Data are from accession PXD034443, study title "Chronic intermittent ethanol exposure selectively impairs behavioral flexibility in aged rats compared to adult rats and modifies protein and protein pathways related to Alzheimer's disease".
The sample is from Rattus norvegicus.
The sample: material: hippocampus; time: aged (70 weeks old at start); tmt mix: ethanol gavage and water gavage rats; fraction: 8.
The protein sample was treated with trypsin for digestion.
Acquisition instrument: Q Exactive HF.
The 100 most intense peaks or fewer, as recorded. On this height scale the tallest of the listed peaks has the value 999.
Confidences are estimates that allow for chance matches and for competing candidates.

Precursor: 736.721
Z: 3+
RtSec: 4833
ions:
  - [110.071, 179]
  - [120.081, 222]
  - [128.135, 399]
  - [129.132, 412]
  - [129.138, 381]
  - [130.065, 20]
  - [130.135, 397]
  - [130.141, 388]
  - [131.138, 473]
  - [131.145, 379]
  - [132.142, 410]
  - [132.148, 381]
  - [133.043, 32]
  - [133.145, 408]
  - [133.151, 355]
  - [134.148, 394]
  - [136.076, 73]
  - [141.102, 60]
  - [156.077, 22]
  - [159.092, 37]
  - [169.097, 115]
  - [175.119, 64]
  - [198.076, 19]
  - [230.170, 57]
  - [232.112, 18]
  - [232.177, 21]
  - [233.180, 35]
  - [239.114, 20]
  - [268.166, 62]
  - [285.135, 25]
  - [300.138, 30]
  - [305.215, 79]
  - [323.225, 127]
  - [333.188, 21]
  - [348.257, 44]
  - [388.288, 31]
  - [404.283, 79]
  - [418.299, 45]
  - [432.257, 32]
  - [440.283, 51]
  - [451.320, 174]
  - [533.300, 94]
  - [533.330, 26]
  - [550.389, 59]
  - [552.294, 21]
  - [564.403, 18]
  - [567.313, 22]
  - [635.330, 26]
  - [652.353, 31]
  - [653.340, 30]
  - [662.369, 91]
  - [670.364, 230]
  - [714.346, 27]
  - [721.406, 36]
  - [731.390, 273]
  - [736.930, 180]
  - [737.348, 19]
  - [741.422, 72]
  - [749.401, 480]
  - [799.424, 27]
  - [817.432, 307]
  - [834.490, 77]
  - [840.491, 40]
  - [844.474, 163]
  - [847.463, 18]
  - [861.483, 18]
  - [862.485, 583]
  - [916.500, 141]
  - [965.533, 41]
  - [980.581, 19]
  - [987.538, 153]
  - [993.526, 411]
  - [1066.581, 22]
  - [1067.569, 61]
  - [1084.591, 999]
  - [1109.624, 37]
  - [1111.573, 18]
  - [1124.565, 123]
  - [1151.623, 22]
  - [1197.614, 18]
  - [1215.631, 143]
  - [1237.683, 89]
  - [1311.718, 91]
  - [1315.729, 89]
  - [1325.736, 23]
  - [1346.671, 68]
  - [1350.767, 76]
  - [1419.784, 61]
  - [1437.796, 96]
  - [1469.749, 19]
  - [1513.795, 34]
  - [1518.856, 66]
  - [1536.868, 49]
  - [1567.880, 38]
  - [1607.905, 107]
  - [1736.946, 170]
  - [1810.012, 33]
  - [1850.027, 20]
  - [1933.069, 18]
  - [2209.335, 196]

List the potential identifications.
(+304.21)-VEESLMMPAVFHTVASR, 99%

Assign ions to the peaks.
imm(H) (110.071); imm(F) (120.081); tag reporter (128.135); tag reporter (129.132); tag reporter (129.138); tag reporter (130.135); tag reporter (130.141); tag reporter (131.138); tag reporter (131.145); tag reporter (132.142); tag reporter (132.148); tag reporter (133.145); tag reporter (133.151); tag reporter (134.148); PA-CO internal (141.102); PA internal (169.097); y1 (175.119); HT internal (239.114); PAV internal (268.166); FH internal (285.135); MPA internal (300.138); intact tag (305.215); y3 (333.188); b1 (404.283); y4 (432.257); y5 (533.300); b2 (533.330); PAVFH internal (552.294); y6-H2O (652.353); y6-NH3 (653.340); b3 (662.369); y6 (670.364); a4 (721.406); b4-H2O (731.390); b4 (749.401); y7-H2O (799.424); y7 (817.432); a5 (834.490); b5-H2O (844.474); b5 (862.485); y8 (916.500); a6 (965.533); y9 (987.538); b6 (993.526); y10-H2O (1066.581); y10-NH3 (1067.569); y10 (1084.591); b7 (1124.565); y11-H2O (1197.614); y11 (1215.631); y12 (1346.671)

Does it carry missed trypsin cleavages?
No missed sites.

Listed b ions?
b1, b2, b3, b4, b5, b6 and b7.